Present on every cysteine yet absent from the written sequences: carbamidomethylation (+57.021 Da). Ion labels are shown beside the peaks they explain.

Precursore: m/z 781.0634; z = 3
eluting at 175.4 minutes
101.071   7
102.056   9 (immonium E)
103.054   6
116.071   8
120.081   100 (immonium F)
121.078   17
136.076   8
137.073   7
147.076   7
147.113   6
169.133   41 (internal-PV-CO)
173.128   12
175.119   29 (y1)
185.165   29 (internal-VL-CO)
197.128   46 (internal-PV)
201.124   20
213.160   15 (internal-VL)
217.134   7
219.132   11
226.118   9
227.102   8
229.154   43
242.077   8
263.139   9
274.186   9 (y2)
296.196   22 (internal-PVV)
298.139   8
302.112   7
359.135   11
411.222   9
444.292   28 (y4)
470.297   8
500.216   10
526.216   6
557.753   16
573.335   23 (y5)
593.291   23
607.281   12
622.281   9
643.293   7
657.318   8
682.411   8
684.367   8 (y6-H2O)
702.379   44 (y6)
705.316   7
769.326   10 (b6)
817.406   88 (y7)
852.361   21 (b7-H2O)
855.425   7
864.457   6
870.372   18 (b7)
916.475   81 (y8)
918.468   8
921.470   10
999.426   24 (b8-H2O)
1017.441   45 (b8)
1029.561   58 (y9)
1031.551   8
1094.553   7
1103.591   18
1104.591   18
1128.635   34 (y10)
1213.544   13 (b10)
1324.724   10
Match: M(ox)PTFFETFPVVLVDEEGIVR
Posterior probability: 0.99
PTMs: oxidation on M1 | Matched intensity: 65% | Cleavages seen: 12 of 19 | Protein: Photosystem II CP47 reaction center protein (psbB, Q6YXM8) | Residues: 359-378 | Taxon: Physcomitrium patens | Observed mass: 2340.168 Da

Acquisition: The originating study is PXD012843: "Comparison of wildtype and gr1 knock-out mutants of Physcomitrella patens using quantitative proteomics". Organism: Physcomitrium patens. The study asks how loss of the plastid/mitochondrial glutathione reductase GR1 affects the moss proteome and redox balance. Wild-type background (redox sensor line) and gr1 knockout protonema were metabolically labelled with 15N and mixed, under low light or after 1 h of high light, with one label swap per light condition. Sample details: material: protonema; treatment: low light; mixed genotypes: wild type background (plastid roGFP2 sensor line) and gr1 knockout. For digestion, trypsin was used. Data were collected with HCD fragmentation on Q Exactive.